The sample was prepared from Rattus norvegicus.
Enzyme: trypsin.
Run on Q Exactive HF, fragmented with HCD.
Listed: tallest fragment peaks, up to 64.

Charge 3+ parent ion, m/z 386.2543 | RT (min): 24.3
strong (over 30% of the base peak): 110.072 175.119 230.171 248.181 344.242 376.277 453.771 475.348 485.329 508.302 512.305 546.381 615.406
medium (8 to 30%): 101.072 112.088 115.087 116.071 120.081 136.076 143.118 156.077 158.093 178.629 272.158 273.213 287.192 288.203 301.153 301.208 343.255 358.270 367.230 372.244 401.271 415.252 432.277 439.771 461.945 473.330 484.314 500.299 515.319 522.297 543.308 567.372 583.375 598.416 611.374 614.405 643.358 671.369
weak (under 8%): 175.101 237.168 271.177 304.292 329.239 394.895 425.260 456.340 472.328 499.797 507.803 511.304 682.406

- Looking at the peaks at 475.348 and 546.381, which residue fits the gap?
  With a residue mass of 71.037, alanine (A) matches the gap of 71.033.

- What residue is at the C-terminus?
  Residue: lysine (K).

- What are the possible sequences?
  (+229.16)-GPQVAVK(+229.16)
Probability correct: 0.95

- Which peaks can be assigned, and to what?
  101.072: immonium Q
230.171: whole tag
287.192: b1
376.277: y1
475.348: y2
484.314: a3
512.305: b3
546.381: y3
583.375: a4
611.374: b4
682.406: b5

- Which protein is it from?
  AHNAK nucleoprotein (Ahnak, A0ABK0LFP9), residues 568 to 574; the same sequence is also encoded elsewhere (other genes: 1).

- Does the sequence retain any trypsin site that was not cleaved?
  Missed sites: 0.